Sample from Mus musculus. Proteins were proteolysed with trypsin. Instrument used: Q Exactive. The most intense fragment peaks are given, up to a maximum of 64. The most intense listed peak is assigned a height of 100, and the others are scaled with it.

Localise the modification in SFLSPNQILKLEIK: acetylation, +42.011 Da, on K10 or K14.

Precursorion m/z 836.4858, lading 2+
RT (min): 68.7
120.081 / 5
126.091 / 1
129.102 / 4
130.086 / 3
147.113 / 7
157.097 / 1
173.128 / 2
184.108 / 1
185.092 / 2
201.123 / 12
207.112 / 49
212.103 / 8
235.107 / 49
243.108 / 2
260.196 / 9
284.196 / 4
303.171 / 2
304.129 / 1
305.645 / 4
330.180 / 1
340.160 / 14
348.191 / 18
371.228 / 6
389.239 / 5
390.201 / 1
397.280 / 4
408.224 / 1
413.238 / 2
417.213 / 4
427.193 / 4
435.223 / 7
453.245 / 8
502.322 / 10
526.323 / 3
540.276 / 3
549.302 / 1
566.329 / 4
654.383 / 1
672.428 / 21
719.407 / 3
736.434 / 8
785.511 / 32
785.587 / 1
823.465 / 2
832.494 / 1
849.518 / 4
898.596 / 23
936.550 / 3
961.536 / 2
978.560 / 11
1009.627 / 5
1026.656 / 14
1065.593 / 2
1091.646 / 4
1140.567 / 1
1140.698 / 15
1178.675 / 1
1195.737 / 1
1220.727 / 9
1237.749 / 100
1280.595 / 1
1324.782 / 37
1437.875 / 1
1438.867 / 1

The peptide is SFLSPNQILK(ac)LEIK; the site is K10. Ion(s) y_1 at 147.113, y_2 at 260.196 and y_4 at 502.322: match for K10, no match for K14.

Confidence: almost certain, 99%
Annotated peaks:
1237.75  y_10
235.11  b_2
207.11  a_2
1324.78  y_11
785.51  y_6
898.60  y_7
672.43  y_5
348.19  b_3
1140.70  y_9
340.16  int PNQ
1026.66  y_8
201.12  int LS
502.32  y_4
260.20  y_2
1220.73  y_10-NH3
453.25  int PNQI
736.43  int PNQILK(ac)
212.10  int PN
435.22  b_4
147.11  y_1
371.23  y_3-H2O
1009.63  y_8-NH3
389.24  y_3
120.08  immonium F
566.33  int PNQIL
427.19  int SPNQ
129.10  y_1-H2O
397.28  int ILK(ac)
417.21  b_4-H2O
284.20  int LK(ac)
526.32  int LK(ac)LE
130.09  y_1-NH3
413.24  int K(ac)LE
243.11  int NQ
185.09  int SP
173.13  int LS-CO
1438.87  y_12 13C
184.11  int PN-CO
1437.88  y_12
157.10  int SP-CO
330.18  b_3-H2O
126.09  immonium K(ac)-NH3
654.38  y_11-NH3++